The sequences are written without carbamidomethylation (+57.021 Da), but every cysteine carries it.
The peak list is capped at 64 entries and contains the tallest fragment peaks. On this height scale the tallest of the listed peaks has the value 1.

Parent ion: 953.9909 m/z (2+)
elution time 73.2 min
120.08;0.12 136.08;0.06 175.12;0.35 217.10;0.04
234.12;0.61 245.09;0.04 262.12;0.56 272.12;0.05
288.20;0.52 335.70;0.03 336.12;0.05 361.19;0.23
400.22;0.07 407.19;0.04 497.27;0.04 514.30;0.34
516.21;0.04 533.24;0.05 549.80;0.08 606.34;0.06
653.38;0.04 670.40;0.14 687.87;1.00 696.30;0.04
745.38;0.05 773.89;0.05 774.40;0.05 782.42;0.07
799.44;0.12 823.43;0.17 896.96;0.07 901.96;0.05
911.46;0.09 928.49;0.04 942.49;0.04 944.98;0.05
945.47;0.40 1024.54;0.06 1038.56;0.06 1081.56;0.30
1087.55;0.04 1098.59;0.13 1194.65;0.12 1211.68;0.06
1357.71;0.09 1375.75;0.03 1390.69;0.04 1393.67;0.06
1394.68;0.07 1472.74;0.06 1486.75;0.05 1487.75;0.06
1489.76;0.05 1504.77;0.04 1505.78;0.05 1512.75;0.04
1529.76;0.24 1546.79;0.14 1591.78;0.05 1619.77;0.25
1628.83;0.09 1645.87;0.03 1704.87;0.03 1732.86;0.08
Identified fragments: 175.12 y1 | 288.20 y2 | 514.30 y4 | 670.40 y5 | 799.44 y6 | 928.49 y7 | 1098.59 y9 | 549.80 y9++ | 1211.68 y10 | 606.34 y10++ | 687.87 y11++ | 1489.76 y12 | 745.38 y12++ | 1546.79 y13 | 773.89 y13++ | 823.43 y14++ | 896.96 y15++ | 262.12 b2 | 361.19 b3 | 533.24 b5 | 696.30 b6 | 1393.67 b12 | 1619.77 b14 | 1732.86 b15 | 400.22 y3-NH3 | 497.27 y4-NH3 | 653.38 y5-NH3 | 782.42 y6-NH3 | 911.46 y7-NH3 | 1024.54 y8-NH3 | 1081.56 y9-NH3 | 1194.65 y10-NH3 | 1357.71 y11-NH3 | 1529.76 y13-NH3 | 1628.83 y14-NH3 | 245.09 b2-NH3 | 516.21 b5-NH3 | 234.12 a2 | 1591.78 a14 | 1704.87 a15 | 944.98 prec-H2O++ | 945.47 prec-NH3++ | 272.12 VGD internal | 336.12 GDY internal | 120.08 imm. F | 136.08 imm. Y | 774.40 y13++ M+1 | 1394.68 b12 M+1
Sequence: NFVGDYLGLEERPELR
Certainty: confident, 99%
Modifications: none
Molecular formula: C85H131N23O27
Precursor mass error: +4.6 ppm
Backbone bonds with an ion: 13 of 15
Measured neutral mass: 1905.967 Da

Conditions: Origin (species): Homo sapiens. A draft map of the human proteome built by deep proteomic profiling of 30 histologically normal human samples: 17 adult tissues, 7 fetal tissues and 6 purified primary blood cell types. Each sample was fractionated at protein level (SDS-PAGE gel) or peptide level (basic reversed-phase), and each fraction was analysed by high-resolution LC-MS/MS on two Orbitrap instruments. The sample: clinical group: histologically normal; time: adult; material: natural killer cells; extract: SDS-PAGE gel protein fractionation; method: gel fractionation, LTQ Orbitrap Elite; fraction: 08. Protein cleavage by trypsin. Fragmentation = HCD.